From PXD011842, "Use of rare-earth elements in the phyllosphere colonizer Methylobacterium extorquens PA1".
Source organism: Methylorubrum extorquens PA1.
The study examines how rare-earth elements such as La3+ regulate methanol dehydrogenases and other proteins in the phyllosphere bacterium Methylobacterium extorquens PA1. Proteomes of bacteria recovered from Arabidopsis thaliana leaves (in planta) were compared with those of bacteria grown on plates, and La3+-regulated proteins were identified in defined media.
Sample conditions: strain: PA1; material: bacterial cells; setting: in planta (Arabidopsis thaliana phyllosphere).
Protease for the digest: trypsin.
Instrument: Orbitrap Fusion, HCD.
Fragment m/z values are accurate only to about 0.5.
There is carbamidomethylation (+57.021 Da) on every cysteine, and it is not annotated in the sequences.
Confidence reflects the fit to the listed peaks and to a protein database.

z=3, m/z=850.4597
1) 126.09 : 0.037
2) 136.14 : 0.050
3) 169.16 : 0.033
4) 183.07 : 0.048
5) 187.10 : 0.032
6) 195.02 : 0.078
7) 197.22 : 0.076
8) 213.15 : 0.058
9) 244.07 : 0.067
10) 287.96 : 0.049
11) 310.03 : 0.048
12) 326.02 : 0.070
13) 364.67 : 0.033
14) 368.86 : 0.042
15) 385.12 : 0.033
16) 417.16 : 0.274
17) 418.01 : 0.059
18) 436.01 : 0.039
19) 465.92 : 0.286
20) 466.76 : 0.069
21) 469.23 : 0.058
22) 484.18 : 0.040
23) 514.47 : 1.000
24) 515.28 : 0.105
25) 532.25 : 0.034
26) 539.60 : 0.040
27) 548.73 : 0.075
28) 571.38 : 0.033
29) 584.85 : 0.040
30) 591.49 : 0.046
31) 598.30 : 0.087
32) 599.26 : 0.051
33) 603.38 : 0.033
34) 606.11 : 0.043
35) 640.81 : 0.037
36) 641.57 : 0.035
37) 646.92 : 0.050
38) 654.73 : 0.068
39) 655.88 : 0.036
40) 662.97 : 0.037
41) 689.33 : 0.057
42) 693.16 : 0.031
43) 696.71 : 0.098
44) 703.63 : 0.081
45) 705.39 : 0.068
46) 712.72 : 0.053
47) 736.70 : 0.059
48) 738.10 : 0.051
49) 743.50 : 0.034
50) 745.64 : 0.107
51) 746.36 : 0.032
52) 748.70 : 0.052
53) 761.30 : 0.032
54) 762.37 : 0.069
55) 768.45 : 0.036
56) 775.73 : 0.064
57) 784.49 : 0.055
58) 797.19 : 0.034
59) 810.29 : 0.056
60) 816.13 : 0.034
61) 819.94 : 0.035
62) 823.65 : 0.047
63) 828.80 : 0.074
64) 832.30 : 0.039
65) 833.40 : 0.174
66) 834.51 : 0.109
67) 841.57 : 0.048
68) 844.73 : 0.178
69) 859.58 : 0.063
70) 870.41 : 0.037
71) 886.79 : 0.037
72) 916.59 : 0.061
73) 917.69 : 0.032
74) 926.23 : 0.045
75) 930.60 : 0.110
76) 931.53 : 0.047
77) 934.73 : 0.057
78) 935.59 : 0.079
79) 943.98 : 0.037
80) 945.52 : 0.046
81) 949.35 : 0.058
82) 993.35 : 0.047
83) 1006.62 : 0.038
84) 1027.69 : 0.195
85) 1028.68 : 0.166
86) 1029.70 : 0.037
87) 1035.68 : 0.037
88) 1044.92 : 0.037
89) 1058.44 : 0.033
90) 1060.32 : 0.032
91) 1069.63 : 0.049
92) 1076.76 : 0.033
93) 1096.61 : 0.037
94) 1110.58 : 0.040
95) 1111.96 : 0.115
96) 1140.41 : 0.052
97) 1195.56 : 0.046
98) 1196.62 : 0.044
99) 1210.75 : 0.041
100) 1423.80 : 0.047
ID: ITLPIDPERDGSEVPPPPVAPQPK
Match probability: 99%
Next best: n/a
Molecular formula: C115H185N29O36
Precursor mass error: +1.4 ppm
Share of listed intensity explained: 40%
Bond coverage: 9 of 23
Neutral mass: 2548.357 Da
Order taken from the database: I1-L3, P4-I5, D6-R9, D10-E13, P17-A20, P21-Q22, P23-K24
Ion assignments: 244.07: y2, 469.23: y4, 833.40: y8, 417.16: y8 2+, 930.60: y9, 465.92: y9 2+, 1027.69: y10, 514.47: y10 2+, 1006.62: y19 2+, 1111.96: y21 2+, 1035.68: b9, 1423.80: b13, 197.22: b2-H2O, 844.73: p-H2O 3+, 834.51: y8 isotope, 931.53: y9 isotope